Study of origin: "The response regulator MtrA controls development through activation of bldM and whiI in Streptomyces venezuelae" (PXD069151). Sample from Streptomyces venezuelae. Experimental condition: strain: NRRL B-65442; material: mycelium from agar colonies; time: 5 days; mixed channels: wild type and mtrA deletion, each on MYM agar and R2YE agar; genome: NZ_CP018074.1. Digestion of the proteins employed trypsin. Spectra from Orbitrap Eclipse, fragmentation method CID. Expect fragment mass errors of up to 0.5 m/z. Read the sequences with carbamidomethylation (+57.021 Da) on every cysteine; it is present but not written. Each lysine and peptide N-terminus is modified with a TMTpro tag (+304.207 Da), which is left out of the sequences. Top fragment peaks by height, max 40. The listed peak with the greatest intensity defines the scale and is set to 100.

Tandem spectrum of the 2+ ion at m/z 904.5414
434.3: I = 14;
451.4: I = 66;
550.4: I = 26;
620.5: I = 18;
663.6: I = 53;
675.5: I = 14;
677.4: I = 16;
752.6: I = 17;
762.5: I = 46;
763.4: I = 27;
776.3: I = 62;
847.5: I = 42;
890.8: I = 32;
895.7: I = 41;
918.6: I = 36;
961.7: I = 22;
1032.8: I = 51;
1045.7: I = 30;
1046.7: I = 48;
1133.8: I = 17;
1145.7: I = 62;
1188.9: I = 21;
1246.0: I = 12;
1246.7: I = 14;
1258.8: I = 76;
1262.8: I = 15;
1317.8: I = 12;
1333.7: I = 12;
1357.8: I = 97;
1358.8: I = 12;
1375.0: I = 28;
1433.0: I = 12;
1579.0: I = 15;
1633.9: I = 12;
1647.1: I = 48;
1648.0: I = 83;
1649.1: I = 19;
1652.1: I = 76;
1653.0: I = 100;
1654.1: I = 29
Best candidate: EGEGVAAQVLVK
Est. probability: 0.99
Monoisotopic mass: 1807.0700 Da
Backbone bonds with an ion: 11 of 11
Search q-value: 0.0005
Precursor neutral mass: 1807.068 Da
Explained peaks:
mz,ion
451.4,y1+
550.4,y2+
663.6,y3+
762.5,y4+
890.8,y5+
961.7,y6+
1032.8,y7+
1188.9,y9+
1317.8,y10+
1375.0,y11+
434.3,b1+
620.5,b3+
677.4,b4+
847.5,b6+
918.6,b7+
1046.7,b8+
1145.7,b9+
1258.8,b10+
1357.8,b11+
895.7,parent-H2O++
763.4,y4+ M+1
1358.8,b11+ M+1